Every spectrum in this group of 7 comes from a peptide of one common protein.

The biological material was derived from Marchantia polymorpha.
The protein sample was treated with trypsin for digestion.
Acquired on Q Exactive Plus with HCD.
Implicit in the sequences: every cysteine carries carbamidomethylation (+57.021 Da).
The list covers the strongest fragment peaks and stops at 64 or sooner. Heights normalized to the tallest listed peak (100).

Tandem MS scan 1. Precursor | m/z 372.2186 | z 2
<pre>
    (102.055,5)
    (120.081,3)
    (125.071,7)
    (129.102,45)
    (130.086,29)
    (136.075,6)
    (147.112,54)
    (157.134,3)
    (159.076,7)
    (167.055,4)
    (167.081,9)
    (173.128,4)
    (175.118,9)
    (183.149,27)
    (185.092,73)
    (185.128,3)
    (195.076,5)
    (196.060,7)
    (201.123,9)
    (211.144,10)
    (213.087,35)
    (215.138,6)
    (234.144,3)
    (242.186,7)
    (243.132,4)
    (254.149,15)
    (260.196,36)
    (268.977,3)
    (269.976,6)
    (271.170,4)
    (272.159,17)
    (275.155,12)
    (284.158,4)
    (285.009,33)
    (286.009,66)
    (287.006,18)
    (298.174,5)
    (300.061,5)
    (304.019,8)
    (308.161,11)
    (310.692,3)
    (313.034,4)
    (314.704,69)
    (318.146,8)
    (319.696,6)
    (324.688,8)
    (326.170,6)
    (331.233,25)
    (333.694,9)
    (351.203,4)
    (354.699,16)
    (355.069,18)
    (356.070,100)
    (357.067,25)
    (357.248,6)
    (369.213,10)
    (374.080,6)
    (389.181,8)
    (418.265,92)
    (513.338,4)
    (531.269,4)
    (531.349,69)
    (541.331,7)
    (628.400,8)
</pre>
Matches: {"DPISALK": "99%"}
Identified fragments: y_1-H2O at 129.10, y_1-NH3 at 130.09, y_1 at 147.11, internal AL-CO at 157.13, internal SA at 159.08, internal PI-CO at 183.15, a_2 at 185.09, internal AL at 185.13, b_2-H2O at 195.08, y_4-NH3++ at 201.12, internal PI at 211.14, b_2 at 213.09, y_2-H2O at 242.19, internal ISA-H2O at 254.15, y_2 at 260.20, internal ISA at 272.16, a_3 at 298.17, b_3-H2O at 308.16, y_6++ at 314.70, b_3 at 326.17, y_3 at 331.23, internal PISA at 369.21, y_4 at 418.27, y_5-H2O at 513.34, y_5 at 531.35, y_6 at 628.40

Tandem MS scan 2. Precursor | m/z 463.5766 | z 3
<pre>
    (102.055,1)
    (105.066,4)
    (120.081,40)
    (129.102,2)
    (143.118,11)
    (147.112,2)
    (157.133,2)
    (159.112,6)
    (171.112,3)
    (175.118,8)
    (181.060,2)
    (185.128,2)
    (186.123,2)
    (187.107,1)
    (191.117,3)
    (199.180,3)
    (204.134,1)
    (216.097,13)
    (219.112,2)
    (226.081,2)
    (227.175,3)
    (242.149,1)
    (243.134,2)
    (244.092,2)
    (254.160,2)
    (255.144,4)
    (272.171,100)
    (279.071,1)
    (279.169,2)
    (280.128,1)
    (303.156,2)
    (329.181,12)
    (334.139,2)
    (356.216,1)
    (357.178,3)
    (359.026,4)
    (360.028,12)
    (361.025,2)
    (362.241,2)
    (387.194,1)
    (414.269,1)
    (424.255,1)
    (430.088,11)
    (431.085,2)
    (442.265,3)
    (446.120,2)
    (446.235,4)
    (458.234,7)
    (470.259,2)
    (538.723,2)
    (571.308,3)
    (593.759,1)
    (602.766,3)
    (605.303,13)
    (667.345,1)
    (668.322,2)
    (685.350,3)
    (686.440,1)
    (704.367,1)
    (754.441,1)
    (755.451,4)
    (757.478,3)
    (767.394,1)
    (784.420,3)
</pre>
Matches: {"SQLLENVFADPR": "99%"}
Identified fragments: imm. E at 102.06, imm. F at 120.08, y_1 at 175.12, internal FA-CO at 191.12, internal LL-CO at 199.18, b_2 at 216.10, internal FA at 219.11, internal EN-H2O at 226.08, internal LL at 227.18, internal QL at 242.15, internal LE at 243.13, internal EN at 244.09, y_2-H2O at 254.16, y_2-NH3 at 255.14, y_2 at 272.17, y_5++ at 303.16, b_3 at 329.18, internal FAD at 334.14, internal LLE at 356.22, internal LEN at 357.18, y_3 at 387.19, a_4 at 414.27, b_4-H2O at 424.26, b_4 at 442.27, y_4 at 458.23, internal LLEN at 470.26, b_5 at 571.31, y_5 at 605.30, b_6-H2O at 667.35, b_6-NH3 at 668.32, b_6 at 685.35, y_6 at 704.37, b_7-NH3 at 767.39, b_7 at 784.42

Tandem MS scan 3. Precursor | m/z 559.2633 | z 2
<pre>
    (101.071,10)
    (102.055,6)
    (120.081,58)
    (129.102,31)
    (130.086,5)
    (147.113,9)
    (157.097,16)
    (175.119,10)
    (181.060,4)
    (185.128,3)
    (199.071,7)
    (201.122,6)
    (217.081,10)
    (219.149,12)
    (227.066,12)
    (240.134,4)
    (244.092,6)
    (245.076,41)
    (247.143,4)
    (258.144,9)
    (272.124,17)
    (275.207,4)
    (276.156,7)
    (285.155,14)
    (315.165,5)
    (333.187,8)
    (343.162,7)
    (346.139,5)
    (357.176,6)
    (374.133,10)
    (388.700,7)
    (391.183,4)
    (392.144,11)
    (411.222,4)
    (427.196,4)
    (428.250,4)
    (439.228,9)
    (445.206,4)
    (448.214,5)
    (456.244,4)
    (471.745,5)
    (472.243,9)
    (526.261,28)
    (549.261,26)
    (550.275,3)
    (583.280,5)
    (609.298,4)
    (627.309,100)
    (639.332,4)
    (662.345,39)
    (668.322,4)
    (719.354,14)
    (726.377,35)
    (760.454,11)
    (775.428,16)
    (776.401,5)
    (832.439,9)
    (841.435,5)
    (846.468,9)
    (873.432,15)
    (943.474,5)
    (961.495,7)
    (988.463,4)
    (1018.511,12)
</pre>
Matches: {"EDFVTSTYR": "99%"}
Identified fragments: a_1 at 102.06, imm. F at 120.08, y_1 at 175.12, internal VT at 201.12, a_2 at 217.08, internal FV-CO at 219.15, b_2-H2O at 227.07, b_2 at 245.08, internal FV at 247.14, b_3-H2O at 374.13, b_3 at 392.14, y_3 at 439.23, y_4 at 526.26, y_5-H2O at 609.30, y_5 at 627.31, y_6 at 726.38, y_8 at 988.46
Further peaks fit a co-eluting peptide: VGDALLTDSAR, charge 2, m/z 559.29; its peaks: b_2 at 157.10, b_3 at 272.12, y_3 at 333.19, b_4 at 343.16, y_4 at 448.21, b_5 at 456.24, y_5 at 549.26, y_6 at 662.35, y_7 at 775.43, y_8 at 846.47, b_10 at 943.47, y_9 at 961.50, y_10 at 1018.51

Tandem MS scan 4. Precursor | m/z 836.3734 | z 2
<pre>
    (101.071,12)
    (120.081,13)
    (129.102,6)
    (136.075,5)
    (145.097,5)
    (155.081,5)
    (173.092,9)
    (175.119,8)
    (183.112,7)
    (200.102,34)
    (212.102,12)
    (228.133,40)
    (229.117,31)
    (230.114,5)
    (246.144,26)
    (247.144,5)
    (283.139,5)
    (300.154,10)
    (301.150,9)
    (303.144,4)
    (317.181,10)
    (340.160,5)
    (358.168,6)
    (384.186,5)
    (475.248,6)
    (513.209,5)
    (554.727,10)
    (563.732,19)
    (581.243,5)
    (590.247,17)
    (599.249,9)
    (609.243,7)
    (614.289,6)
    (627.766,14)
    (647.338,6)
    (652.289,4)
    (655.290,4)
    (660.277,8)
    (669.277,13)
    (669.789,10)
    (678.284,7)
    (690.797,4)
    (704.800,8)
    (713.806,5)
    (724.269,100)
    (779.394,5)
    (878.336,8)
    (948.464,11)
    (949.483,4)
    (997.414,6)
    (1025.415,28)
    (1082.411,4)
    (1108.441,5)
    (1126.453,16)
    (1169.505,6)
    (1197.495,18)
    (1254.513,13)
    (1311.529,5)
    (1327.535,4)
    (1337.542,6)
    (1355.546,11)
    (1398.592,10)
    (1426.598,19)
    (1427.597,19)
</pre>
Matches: {"YRCEDPGFTAGTAQV": "99%"}
Identified fragments: imm. Q at 101.07, imm. F at 120.08, imm. Y at 136.08, internal TA-CO at 145.10, internal PG at 155.08, internal TA at 173.09, internal AQ at 200.10, internal TAG-H2O at 212.10, y_2-H2O at 228.13, y_2-NH3 at 229.12, internal TAG at 230.11, y_2 at 246.14, internal TAQ-H2O at 283.14, y_3-NH3 at 300.15, internal TAQ at 301.15, b_2-NH3 at 303.14, y_3 at 317.18, internal GTAQ at 358.17, y_5 at 475.25, b_8++ at 513.21, b_9-H2O++ at 554.73, b_9++ at 563.73, a_4 at 581.24, b_10-H2O++ at 590.25, b_10++ at 599.25, b_4 at 609.24, b_11++ at 627.77, y_7 at 647.34, b_12-H2O++ at 669.28, b_12++ at 678.28, b_13-H2O++ at 704.80, b_13++ at 713.81, b_5 at 724.27, b_7 at 878.34, y_10 at 948.46, a_8 at 997.41, b_8 at 1025.42, b_9-H2O at 1108.44, b_9 at 1126.45, a_10 at 1169.51, b_10 at 1197.50, b_11 at 1254.51, b_12-H2O at 1337.54, b_12 at 1355.55, b_13 at 1426.60, b_13 iso1 at 1427.60

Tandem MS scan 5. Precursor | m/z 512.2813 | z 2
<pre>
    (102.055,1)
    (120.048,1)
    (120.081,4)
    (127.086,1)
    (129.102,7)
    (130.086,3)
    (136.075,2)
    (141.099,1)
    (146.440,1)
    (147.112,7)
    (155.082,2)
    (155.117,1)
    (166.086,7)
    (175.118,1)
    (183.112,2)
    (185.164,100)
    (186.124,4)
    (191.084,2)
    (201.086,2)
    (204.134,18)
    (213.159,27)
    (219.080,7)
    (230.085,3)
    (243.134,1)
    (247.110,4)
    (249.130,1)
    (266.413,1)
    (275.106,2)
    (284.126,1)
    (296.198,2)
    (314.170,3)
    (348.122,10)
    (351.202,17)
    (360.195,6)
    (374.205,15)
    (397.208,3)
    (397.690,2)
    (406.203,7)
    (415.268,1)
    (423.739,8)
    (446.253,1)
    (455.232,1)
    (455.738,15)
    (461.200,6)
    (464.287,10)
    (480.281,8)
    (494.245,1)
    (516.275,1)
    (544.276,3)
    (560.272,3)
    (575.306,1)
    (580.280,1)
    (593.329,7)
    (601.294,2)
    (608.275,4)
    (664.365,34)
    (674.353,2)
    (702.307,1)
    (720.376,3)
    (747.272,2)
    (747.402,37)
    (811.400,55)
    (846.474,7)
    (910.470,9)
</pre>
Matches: {"LVM(+15.99)AELFGK": "99%"}
Identified fragments: imm. E at 102.06, imm. F at 120.08, y_1-H2O at 129.10, y_1-NH3 at 130.09, y_1 at 147.11, a_2 at 185.16, y_2-H2O at 186.12, internal M(+15.99)A-CO at 191.08, internal AE at 201.09, y_2 at 204.13, b_2 at 213.16, internal M(+15.99)A at 219.08, internal EL at 243.13, internal VM(+15.99) at 247.11, b_3-CH4SO at 296.20, internal AEL at 314.17, internal M(+15.99)AE at 348.12, y_3 at 351.20, b_3 at 360.20, y_7-CH4SO++ at 374.21, y_7-NH3++ at 397.69, y_7++ at 406.20, y_8-CH4SO++ at 423.74, y_8++ at 455.74, y_4 at 464.29, parent-CH4SO++ at 480.28, b_5 at 560.27, y_5 at 593.33, y_6 at 664.37, y_7-CH4SO at 747.40, y_7 at 811.40, y_8-CH4SO at 846.47, y_8 at 910.47

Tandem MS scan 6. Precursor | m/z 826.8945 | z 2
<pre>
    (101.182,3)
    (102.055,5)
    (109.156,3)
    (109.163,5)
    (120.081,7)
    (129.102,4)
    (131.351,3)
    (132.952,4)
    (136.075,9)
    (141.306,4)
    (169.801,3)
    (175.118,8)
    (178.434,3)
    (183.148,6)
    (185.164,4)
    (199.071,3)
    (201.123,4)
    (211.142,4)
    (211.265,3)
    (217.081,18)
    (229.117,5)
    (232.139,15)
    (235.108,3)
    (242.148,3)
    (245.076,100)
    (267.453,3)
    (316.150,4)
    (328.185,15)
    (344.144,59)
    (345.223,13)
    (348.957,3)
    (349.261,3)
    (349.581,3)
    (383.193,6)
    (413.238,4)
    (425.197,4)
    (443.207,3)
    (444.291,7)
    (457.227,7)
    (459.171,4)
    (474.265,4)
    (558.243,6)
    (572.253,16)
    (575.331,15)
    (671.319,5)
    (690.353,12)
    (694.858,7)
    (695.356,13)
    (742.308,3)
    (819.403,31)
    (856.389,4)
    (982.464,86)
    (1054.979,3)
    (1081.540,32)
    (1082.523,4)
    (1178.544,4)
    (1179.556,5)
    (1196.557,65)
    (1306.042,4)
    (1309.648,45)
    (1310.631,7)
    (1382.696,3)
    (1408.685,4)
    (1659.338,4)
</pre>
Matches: {"DEVLDVYEDMVLGR": "99%"}
Identified fragments: imm. E at 102.06, imm. Y at 136.08, y_1 at 175.12, internal EV-CO at 201.12, a_2 at 217.08, internal EV at 229.12, y_2 at 232.14, b_2 at 245.08, a_3 at 316.15, internal VLD at 328.19, b_3 at 344.14, y_3 at 345.22, y_4 at 444.29, b_4 at 457.23, b_5 at 572.25, y_5 at 575.33, b_6 at 671.32, y_6 at 690.35, y_7 at 819.40, y_8 at 982.46, y_9 at 1081.54, y_10-H2O at 1178.54, y_10-H2O iso1 at 1179.56, y_10 at 1196.56, y_11 at 1309.65

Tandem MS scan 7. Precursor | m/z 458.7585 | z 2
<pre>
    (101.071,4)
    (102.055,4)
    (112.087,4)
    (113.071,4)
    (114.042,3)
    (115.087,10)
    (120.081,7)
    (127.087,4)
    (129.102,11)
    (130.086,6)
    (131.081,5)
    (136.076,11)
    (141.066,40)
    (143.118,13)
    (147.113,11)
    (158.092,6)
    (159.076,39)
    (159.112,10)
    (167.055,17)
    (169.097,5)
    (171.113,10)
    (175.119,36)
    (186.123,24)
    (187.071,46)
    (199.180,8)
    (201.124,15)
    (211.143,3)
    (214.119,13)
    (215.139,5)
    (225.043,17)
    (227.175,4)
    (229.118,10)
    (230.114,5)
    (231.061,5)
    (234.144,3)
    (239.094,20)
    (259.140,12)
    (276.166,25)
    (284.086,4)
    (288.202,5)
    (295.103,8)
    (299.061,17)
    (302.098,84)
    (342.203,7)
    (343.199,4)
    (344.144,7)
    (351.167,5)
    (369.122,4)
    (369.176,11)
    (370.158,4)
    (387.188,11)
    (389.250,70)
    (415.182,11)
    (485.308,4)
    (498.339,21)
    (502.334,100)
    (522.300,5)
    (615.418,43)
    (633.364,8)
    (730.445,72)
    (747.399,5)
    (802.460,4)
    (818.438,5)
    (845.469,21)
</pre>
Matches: {"ADDLLITR": "99%"}
Identified fragments: imm. R-NH3 at 112.09, y_1-NH3 at 158.09, a_2 at 159.08, y_1 at 175.12, b_2 at 187.07, internal LL-CO at 199.18, internal DL-CO at 201.12, internal IT at 215.14, internal LL at 227.18, internal DL at 229.12, internal DD at 231.06, y_2-NH3 at 259.14, y_2 at 276.17, b_3-H2O at 284.09, b_3 at 302.10, internal DLL at 342.20, internal DDL at 344.14, a_4 at 387.19, y_3 at 389.25, b_4 at 415.18, y_4-NH3 at 485.31, y_4 at 502.33, y_5 at 615.42, y_6 at 730.45, y_7 at 845.47

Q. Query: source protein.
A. Pyruvate dehydrogenase E1 component subunit alpha (AXG93_1052s1020, A0A176VU04).

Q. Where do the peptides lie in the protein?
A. ADDLLITR (80-87), DEVLDVYEDMVLGR (88-101), EDFVTSTYR (140-148), LVMAELFGK (162-170), DPISALK (353-359), SQLLENVFADPR (400-411), YRCEDPGFTAGTAQV (421-435).

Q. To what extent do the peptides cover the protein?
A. 74 of 435 residues, which is 17%.